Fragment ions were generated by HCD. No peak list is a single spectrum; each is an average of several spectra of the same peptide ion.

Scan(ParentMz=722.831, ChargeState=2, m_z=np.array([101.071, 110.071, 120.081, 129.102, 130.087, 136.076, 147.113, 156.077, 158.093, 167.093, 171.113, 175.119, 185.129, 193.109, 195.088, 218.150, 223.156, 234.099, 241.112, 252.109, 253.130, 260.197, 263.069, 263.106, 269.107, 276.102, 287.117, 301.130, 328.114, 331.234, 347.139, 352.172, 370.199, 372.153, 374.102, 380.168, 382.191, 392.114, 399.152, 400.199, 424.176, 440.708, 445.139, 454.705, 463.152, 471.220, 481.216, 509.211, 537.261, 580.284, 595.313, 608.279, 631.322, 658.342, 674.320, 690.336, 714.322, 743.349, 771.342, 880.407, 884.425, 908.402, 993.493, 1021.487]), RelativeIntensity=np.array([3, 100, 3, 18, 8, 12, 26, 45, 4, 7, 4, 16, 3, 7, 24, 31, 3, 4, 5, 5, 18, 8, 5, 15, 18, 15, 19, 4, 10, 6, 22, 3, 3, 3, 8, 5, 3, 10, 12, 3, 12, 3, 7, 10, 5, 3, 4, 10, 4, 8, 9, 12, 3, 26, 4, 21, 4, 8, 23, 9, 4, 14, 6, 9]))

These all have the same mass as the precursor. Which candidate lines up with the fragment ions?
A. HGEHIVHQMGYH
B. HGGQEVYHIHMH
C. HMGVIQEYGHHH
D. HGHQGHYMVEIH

(B)

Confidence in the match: firm, 99%
Interpreted peaks:
Imm-Q 101.071
Imm-H 110.071
Imm-Y 136.076
y1 156.077
a2 167.093
b2 195.088
b3-H2O 234.099
b3 252.109
y2-H2O 269.107
y2 287.117
int YH 301.130
a4 352.172
int GGQE 372.153
b4 380.168
int IHM 382.191
int VYH 400.199
y3 424.176
b8(2+) 454.705
a5 481.216
b5 509.211
y4 537.261
a6 580.284
b6 608.279
y5 674.320
precursor-NH3(2+) 714.322
a7 743.349
b7 771.342
a8 880.407
b8 908.402
a9 993.493
b9 1021.487